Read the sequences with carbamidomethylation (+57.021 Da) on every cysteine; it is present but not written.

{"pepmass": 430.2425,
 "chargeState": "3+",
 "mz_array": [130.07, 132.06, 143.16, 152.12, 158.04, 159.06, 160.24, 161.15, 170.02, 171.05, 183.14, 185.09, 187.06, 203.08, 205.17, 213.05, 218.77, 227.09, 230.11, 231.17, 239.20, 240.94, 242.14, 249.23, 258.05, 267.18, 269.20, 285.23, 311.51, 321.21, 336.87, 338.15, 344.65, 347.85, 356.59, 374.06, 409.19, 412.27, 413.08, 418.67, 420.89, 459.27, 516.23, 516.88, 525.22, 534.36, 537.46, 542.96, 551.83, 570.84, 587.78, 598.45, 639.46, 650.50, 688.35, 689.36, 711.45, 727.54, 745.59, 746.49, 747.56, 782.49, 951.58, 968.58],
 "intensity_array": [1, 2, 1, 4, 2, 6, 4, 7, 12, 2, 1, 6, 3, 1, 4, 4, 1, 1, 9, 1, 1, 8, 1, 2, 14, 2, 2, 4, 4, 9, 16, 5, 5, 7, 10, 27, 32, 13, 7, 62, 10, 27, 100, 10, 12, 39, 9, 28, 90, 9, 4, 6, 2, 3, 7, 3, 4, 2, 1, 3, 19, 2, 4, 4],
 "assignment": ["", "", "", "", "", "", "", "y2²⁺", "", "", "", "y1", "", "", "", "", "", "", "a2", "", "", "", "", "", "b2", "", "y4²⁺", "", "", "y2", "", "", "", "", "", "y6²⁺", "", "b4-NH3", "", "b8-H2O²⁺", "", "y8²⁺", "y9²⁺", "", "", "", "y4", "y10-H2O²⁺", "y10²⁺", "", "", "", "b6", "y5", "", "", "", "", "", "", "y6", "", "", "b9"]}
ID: WANGLPLTDK(+8)R(+10)
Confidence: 0.99
PTMs: a heavy SILAC label on K10 and a heavy SILAC label on R11 | Molecular formula: C45[13C]12H91N11[15N]6O16 | Error: +0.2 ppm | Matched intensity: 61% | Bond coverage: 8 of 10 | Protein match: Esterase-like protein (NWMN_2251, A0A0H3KA53) | Protein positions: 215-225 | Organism: Staphylococcus aureus | Residues whose order the peaks leave open: G4-L5, T8-D9

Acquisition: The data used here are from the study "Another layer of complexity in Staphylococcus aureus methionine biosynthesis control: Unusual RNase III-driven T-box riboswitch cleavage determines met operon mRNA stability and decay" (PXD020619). organism=Staphylococcus aureus subsp. aureus str. Newman. Conditions of this sample: strain: Newman; material: cells; medium: chemically defined medium without methionine; treatment: methionine addition after methionine deprivation; dose: 10 mM methionine. The digest was prepared with trypsin. MS2 resolution: low (0.5 m/z tolerance).